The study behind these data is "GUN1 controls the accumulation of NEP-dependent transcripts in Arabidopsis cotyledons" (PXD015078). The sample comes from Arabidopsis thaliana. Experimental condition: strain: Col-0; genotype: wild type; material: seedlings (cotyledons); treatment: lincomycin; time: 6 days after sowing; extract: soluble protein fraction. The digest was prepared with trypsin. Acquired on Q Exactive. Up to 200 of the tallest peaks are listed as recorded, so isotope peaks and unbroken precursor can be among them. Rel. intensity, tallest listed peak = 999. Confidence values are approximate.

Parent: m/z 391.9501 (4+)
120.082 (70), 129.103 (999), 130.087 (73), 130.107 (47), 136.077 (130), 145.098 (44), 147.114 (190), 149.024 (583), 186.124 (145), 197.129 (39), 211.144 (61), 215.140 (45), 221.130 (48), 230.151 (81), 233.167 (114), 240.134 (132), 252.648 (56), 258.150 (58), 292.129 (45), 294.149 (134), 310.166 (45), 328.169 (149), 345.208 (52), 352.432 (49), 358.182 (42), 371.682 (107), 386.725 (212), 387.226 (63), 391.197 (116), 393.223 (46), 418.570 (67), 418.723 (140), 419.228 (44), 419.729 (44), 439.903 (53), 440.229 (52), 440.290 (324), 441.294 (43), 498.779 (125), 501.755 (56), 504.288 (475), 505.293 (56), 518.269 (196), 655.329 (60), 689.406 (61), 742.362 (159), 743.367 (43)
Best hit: NDEKELM[+15.9949]GKPLM[+15.9949]K [0.90]
PTMs: oxidation on M7 and oxidation on M12
Elemental formula: C65H113N17O23S2
Precursor error: +4.9 ppm
Bond coverage: 5 of 12
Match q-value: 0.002
Protein match: Elongation factor 2 (LOS1, Q9ASR1)
Order taken from the database: N1-L6, G8-K9, P10-L11
Assigned peaks: 129.103 (y1-H2O), 130.087 (y1-NH3), 130.107 (y1-H2O 13C), 147.114 (y1), 230.151 (y2-CH4SO), 252.648 (y4++), 294.149 (y2), 345.208 (y6++), 358.182 (int(PLM[+15.9949])), 386.725 (y7-CH4SO++), 387.226 (y7-CH4SO++ 13C), 418.723 (y7++), 419.228 (y7++ 13C), 419.729 (y7++ 13C2), 440.290 (y4-CH4SO), 441.294 (y4-CH4SO 13C), 504.288 (y4), 505.293 (y4 13C), 518.269 (int(KELM[+15.9949])), 689.406 (y6)